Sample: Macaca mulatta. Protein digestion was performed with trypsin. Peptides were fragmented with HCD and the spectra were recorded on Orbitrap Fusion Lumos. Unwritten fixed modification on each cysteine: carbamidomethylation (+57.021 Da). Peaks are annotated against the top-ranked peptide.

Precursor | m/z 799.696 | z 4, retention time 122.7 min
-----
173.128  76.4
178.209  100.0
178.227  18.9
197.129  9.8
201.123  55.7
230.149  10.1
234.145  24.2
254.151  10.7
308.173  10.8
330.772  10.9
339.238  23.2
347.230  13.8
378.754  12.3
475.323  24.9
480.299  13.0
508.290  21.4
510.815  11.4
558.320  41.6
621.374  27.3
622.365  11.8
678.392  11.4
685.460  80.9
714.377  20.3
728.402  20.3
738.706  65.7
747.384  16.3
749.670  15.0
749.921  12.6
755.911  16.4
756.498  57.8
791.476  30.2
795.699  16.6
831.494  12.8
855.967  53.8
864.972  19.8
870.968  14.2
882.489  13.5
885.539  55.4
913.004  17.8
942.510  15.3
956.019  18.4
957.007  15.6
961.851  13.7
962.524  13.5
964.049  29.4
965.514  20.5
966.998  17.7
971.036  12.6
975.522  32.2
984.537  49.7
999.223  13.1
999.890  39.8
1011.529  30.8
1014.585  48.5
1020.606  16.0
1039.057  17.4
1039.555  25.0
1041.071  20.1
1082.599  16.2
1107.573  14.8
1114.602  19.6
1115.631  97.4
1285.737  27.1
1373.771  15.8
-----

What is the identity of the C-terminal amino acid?
It is lysine (K).

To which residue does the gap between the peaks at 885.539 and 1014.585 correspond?
For a gap of 129.046, the match is glutamate (E), with residue mass 129.043.

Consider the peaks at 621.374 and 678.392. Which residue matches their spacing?
A gap of 57.018 fits glycine (G), residue mass 57.021.

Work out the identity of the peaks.
y2 +SK = 234.145, y3 +L = 347.230, y4 +K = 475.323, y6 +PL = 685.460, y7 +A = 756.498, y7(2+) = 378.754, y8 +E = 885.539, y9 +E = 1014.585, y10 +T = 1115.631, y10(2+) = 558.320, y12 +GI = 1285.737, y17(2+) = 864.972, y19(2+) +SN = 965.514, y20(2+) +F = 1039.057, y27(3+) = 942.510, y29(3+) +LG = 999.223, y29(4+) = 749.670, b2 +TV = 201.123, b5 +LGH = 508.290, b6 +L = 621.374, b7 +G = 678.392, b8 +I = 791.476, b10 +TK = 1020.606, b10(2+) = 510.815, b17(2+) = 855.967, b19(2+) +LS = 956.019, b20(2+) +G = 984.537, b21(2+) +I = 1041.071, y18-H2O(2+) = 913.004, y19-NH3(2+) = 957.007, b20-H2O(2+) = 975.522, b22-H2O(2+) = 1082.599, a2 = 173.128, internal TK = 230.149, internal LGH = 308.173, internal PLK = 339.238, y29(4+) M+1 = 749.921, y20(2+) M+1 = 1039.555

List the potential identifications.
TVLGHLGITKVFSNGADLSGITEEAPLKLSK
Estimated probability: 99%